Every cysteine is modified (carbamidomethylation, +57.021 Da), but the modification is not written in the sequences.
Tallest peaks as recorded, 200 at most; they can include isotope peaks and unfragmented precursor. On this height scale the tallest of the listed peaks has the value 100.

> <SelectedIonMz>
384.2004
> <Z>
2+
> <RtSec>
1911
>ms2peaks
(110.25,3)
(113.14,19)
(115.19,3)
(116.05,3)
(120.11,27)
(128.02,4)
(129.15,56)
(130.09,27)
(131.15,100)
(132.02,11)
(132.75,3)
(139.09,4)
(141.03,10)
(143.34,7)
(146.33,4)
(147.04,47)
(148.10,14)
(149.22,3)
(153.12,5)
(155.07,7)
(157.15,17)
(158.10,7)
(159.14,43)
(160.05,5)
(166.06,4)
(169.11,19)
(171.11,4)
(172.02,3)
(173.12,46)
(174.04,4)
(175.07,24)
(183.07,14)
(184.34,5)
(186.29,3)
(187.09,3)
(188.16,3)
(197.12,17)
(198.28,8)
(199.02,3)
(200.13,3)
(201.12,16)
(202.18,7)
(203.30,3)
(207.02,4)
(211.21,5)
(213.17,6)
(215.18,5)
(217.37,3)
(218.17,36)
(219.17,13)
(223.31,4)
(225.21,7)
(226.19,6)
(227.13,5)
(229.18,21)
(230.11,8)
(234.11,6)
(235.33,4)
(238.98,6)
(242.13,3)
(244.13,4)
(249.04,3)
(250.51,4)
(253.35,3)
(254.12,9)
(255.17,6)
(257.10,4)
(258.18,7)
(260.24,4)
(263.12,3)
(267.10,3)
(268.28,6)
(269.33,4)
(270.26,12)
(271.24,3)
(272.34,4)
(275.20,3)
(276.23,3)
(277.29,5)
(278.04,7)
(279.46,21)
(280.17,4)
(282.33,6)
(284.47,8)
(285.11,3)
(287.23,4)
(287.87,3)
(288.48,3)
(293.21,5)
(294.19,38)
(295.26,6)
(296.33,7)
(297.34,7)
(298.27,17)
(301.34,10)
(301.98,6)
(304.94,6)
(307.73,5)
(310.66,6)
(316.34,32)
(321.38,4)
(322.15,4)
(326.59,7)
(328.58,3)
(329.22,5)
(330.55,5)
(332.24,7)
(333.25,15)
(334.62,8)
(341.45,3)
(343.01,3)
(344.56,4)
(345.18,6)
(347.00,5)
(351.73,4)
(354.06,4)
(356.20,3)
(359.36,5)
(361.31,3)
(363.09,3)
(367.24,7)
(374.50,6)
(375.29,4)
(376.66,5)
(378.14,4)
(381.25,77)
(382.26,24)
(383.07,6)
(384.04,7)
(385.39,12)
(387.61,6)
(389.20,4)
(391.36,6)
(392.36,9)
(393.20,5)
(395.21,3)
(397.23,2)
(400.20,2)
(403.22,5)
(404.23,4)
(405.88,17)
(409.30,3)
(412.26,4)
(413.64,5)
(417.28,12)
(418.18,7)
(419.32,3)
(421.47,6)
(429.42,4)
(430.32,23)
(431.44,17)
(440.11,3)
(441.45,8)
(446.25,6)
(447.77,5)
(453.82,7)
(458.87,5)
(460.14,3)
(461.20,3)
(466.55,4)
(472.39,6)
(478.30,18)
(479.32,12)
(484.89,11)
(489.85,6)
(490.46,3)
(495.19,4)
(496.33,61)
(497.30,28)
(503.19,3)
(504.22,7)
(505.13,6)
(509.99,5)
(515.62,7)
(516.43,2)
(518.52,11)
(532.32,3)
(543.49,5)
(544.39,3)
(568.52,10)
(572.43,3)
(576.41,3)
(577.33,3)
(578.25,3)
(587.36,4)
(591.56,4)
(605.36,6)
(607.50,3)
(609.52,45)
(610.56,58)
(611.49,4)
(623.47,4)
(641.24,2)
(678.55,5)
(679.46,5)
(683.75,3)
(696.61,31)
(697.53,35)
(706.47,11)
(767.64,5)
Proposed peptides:
1) ASLDSFK	firm, 99%
Bond coverage: 5 of 6; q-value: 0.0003; Observed mass: 766.386 Da; Residues whose order the peaks leave open: A1-S2
Identified fragments: y1 = 147.04; y2 = 294.19; y3 = 381.25; y4 = 496.33; y5 = 609.52; b2 = 159.14; y1-H2O = 129.15; y4-H2O = 478.30; b2-H2O = 141.03; b3-H2O = 254.12; a2 = 131.15; Imm-F = 120.11; y3 isotope = 382.26

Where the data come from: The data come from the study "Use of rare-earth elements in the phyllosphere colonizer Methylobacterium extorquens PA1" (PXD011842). The sample was taken from Methylorubrum extorquens PA1. Sample conditions: strain: PA1; material: bacterial cells. The digesting enzyme was trypsin. The mass spectrometer used was Orbitrap Fusion, with HCD as the fragmentation method. MS2 resolution: low (0.5 m/z tolerance).